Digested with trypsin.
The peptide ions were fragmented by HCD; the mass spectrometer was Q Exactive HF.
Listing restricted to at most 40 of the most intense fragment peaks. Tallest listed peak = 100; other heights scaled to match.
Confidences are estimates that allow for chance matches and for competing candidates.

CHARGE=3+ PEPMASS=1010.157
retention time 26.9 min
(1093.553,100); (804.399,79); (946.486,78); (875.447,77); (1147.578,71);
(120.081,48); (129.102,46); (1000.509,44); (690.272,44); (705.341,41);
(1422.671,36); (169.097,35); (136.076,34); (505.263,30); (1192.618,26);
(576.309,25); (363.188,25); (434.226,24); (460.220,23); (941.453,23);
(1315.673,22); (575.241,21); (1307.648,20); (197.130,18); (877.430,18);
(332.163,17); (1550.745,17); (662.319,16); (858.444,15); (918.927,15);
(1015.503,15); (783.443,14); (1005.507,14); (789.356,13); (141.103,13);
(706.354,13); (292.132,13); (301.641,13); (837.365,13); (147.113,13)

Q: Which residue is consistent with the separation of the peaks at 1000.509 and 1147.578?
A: Here the gap is 147.069, a match for phenylalanine (F) with its residue mass of 147.068.

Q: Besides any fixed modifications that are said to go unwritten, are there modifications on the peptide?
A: Nope.

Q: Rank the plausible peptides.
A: {"AAKPTGDYPVFPAYQDDVFAAVEAAASEK": "confident"}

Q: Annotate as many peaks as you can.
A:
immonium F	120.08
y1-H2O	129.10
immonium Y	136.08
int PA-CO	141.10
y1	147.11
int PA	169.10
int PV	197.13
int YQ	292.13
int PAY	332.16
y3	363.19
y4	434.23
int PAYQ	460.22
y5	505.26
int PAYQDD	690.27
y7	705.34
b8	804.40
y9	875.45
b17 2+	918.93
y18 2+	941.45
y10	946.49
b10	1000.51
y11	1093.55
b11	1147.58
y12	1192.62
y13	1307.65
b13	1315.67
y14	1422.67
y15	1550.75

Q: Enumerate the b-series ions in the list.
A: b8, b10, b11, b13 and b17.

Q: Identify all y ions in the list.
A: y1, y3, y4, y5, y7, y9, y10, y11, y12, y13, y14, y15 and y18.